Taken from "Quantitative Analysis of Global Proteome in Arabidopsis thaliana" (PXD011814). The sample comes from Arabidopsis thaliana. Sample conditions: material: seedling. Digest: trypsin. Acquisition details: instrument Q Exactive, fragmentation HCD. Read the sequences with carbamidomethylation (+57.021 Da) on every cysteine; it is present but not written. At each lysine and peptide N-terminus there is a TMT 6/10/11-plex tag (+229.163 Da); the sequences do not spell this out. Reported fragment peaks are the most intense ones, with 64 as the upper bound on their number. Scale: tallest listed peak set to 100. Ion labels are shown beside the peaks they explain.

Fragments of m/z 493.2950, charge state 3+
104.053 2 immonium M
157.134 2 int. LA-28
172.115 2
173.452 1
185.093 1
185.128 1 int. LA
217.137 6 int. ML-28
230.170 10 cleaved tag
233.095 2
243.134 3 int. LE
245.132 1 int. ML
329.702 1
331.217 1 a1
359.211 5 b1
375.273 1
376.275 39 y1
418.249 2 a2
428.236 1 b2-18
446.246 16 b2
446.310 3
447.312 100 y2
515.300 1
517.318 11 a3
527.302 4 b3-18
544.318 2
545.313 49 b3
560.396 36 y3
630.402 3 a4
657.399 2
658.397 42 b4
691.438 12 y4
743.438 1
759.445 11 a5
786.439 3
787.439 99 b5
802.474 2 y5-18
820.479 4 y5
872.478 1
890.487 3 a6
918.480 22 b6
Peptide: ESVLEMLAK (confident)
PTMs: only the fixed ones
Bond coverage: 8 of 8
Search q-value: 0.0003
Measured neutral mass: 1476.863 Da